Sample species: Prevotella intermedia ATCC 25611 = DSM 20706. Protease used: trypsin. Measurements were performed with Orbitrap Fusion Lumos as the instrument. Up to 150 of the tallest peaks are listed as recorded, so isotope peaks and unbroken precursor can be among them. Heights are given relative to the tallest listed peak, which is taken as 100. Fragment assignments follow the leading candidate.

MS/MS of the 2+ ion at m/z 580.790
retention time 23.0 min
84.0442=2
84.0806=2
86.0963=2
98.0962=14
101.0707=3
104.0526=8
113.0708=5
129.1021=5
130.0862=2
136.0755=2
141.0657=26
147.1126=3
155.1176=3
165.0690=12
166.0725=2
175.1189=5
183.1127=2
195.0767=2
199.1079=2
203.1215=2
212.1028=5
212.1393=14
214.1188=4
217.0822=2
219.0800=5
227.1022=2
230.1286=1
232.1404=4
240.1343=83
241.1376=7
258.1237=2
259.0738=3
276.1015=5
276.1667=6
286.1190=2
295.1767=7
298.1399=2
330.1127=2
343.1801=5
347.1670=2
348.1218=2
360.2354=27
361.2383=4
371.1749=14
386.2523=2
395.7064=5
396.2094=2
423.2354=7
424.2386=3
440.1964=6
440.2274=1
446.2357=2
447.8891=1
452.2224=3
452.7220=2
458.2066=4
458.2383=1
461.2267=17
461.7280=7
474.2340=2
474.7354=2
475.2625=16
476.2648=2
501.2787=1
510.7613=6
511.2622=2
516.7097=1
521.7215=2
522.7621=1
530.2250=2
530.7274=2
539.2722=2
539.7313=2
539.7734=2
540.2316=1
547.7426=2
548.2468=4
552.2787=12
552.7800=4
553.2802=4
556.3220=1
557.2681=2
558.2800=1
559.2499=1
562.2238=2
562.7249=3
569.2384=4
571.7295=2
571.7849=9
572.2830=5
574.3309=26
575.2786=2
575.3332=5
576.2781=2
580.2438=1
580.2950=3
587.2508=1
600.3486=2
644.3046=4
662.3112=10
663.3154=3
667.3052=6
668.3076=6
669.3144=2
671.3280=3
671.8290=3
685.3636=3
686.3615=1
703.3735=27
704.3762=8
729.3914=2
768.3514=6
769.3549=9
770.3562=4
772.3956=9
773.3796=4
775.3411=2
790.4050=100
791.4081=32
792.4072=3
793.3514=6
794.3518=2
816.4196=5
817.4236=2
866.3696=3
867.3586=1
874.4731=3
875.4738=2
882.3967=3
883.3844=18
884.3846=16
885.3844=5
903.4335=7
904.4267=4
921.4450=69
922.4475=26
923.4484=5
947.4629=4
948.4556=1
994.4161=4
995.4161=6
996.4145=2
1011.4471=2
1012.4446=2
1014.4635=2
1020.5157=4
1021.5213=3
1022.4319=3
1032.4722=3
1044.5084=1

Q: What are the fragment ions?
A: 147.1126: y1, 360.2354: y3, 475.2625: y4, 574.3309: y5, 703.3735: y6, 790.4050: y7, 395.7064: y7^2+, 921.4450: y8, 461.2267: y8^2+, 1020.5157: y9, 510.7613: y9^2+, 539.2722: y10^2+, 84.0442: b1, 141.0657: b2, 240.1343: b3, 371.1749: b4, 458.2066: b5, 587.2508: b6, 1014.4635: b10, 129.1021: y1-18, 130.0862: y1-17, 458.2383: y4-17, 556.3220: y5-18, 685.3636: y6-18, 772.3956: y7-18, 773.3796: y7-17, 903.4335: y8-18, 452.2224: y8-18^2+, 440.1964: b5-18, 569.2384: b6-18, 113.0708: a2, 212.1393: a3, 343.1801: a4, 571.7849: prec-18^2+, 217.0822: int. SE, 219.0800: int. MS, 330.1127: int. MSE-18, 348.1218: int. MSE, 84.0806: imm K-17, 104.0526: imm M, 241.1376: b3 isotope, 361.2383: y3 isotope, 396.2094: y7^2+ isotope, 452.7220: y8-18^2+ isotope, 461.7280: y8^2+ isotope, 476.2648: y4 isotope, 511.2622: y9^2+ isotope, 539.7734: y10^2+ isotope, 572.2830: prec-18^2+ isotope, 575.3332: y5 isotope, 686.3615: y6-18 isotope, 704.3762: y6 isotope, 791.4081: y7 isotope, 792.4072: y7 2nd isotope, 922.4475: y8 isotope, 923.4484: y8 2nd isotope, 1021.5213: y9 isotope

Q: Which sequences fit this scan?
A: [Delta:H(2)C(2)]-GGVMSEVDGRK 90%

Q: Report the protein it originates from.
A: YfhO family protein (CTM58_01005, A0A2M8TS86), residues 638 to 648; it is shared, with other genes numbering 12.

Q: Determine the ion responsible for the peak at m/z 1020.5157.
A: mz=1020.5157; ion=y9; description=the last 9 residues (VMSEVDGRK), charge 1+

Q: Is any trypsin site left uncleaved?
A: Missed after R10; count 1.

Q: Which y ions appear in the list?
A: y1, y3, y4, y5, y6, y7, y8, y9 and y10.